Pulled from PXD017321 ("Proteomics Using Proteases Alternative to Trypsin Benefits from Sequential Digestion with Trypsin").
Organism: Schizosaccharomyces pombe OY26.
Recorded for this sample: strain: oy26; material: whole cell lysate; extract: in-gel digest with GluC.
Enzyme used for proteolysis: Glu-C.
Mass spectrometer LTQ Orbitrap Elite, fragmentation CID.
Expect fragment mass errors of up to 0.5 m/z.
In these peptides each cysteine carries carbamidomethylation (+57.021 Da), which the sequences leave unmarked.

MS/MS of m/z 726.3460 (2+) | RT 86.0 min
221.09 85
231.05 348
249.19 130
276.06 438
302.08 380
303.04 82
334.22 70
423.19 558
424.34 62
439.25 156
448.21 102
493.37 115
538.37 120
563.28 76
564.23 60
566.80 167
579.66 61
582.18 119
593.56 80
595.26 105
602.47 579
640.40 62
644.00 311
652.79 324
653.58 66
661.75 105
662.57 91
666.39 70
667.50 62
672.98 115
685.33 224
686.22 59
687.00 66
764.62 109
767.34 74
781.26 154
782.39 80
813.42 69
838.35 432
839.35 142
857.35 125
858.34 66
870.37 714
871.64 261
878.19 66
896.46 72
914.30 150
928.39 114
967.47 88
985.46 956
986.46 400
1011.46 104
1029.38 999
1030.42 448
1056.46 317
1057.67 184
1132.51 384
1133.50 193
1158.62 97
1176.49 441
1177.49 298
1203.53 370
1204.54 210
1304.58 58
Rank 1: FTAFDGKFDFKE (prob. 99%)
Molecular formula: C70H94N14O20
Calculated monoisotopic mass: 1450.6769 Da
Matched intensity: 72%
Bond coverage: 9 of 11
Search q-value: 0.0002
Source protein: Acid phosphatase (pho1, P08091)
Stretches of unproven order: F1-T2, K11-E12
Ions assigned:
221.09 85 a2
231.05 348 b2-H2O
249.19 130 b2
276.06 438 y2
302.08 380 b3-H2O
303.04 82 ?
334.22 70 ?
423.19 558 y3
424.34 62 y3 M+1
439.25 156 a4
448.21 102 ?
493.37 115 y8++
538.37 120 y4
563.28 76 ?
564.23 60 ?
566.80 167 y9++
579.66 61 ?
582.18 119 b5
593.56 80 ?
595.26 105 ?
602.47 579 y10++
640.40 62 ?
644.00 311 ?
652.79 324 y11++ or b11++
653.58 66 ?
661.75 105 ?
662.57 91 ?
666.39 70 ?
667.50 62 ?
672.98 115 ?
685.33 224 y5
686.22 59 y5 M+1
687.00 66 ?
764.62 109 ?
767.34 74 b7
781.26 154 ?
782.39 80 ?
813.42 69 y6
838.35 432 ?
839.35 142 ?
857.35 125 ?
858.34 66 ?
870.37 714 y7
871.64 261 ?
878.19 66 ?
896.46 72 b8-H2O
914.30 150 b8
928.39 114 ?
967.47 88 y8-H2O
985.46 956 y8
986.46 400 y8 M+1
1011.46 104 b9-H2O
1029.38 999 b9
1030.42 448 b9 M+1
1056.46 317 ?
1057.67 184 ?
1132.51 384 y9
1133.50 193 y9 M+1
1158.62 97 ?
1176.49 441 b10
1177.49 298 b10 M+1
1203.53 370 y10
1204.54 210 y10 M+1
1304.58 58 ?